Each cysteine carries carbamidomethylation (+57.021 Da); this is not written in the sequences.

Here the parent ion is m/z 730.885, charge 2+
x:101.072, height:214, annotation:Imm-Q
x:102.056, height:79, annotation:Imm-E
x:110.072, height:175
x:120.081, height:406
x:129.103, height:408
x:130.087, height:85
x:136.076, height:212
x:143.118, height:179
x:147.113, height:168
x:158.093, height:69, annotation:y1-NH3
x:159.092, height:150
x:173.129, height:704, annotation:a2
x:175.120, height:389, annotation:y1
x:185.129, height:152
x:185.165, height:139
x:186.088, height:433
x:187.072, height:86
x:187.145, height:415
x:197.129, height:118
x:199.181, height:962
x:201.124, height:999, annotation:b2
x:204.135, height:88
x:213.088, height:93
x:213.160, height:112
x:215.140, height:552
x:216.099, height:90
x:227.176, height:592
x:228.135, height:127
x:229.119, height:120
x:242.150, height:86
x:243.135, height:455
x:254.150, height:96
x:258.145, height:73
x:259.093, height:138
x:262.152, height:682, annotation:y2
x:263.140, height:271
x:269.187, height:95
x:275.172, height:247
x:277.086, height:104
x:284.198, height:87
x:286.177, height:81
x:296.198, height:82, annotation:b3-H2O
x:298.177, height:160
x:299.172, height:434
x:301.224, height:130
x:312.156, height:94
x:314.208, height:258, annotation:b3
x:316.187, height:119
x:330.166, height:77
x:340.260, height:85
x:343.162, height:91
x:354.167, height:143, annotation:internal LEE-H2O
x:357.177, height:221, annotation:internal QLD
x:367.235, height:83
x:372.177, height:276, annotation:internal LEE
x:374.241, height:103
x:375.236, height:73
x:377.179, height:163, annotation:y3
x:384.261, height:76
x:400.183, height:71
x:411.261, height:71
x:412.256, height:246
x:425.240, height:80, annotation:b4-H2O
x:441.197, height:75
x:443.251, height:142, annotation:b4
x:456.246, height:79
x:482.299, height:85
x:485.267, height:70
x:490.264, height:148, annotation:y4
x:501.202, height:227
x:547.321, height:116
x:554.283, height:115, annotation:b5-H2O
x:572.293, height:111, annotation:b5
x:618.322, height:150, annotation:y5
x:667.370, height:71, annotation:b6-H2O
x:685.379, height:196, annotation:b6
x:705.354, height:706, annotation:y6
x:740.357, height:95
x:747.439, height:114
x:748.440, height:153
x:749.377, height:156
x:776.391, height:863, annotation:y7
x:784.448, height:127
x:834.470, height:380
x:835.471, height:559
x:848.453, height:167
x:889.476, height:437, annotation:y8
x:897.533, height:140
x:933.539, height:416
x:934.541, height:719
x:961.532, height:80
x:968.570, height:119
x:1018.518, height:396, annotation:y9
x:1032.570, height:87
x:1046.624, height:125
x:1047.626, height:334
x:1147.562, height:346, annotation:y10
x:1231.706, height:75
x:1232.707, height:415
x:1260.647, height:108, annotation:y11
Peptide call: SLLEELASQLDSR (prob. 99%)
Modified residues: none
Formula: C61H105N17O24
Theoretical neutral mass: 1459.7518 Da
Intensity explained: 36%
Bond coverage: 11 of 12
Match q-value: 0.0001
Order not fixed by the main ion series: S1-L2
Looks chimeric with: LIGQIVSSITASLR [z=2] - b2 227.18, b3 284.20, y3 375.24, b4 412.26, y5 547.32, y7 747.44, y8 834.47, y9 933.54, y10 1046.62, y12 1231.71

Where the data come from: The sample was sourced from Mus musculus. The sample: strain: T. gondii ME49 expressing GFP and luciferase; material: bone marrow-derived dendritic cells; treatment: Toxoplasma gondii infection; time: 2 h post-infection. The protein sample was treated with trypsin for digestion. Which instrument and fragmentation? Q Exactive HF and HCD.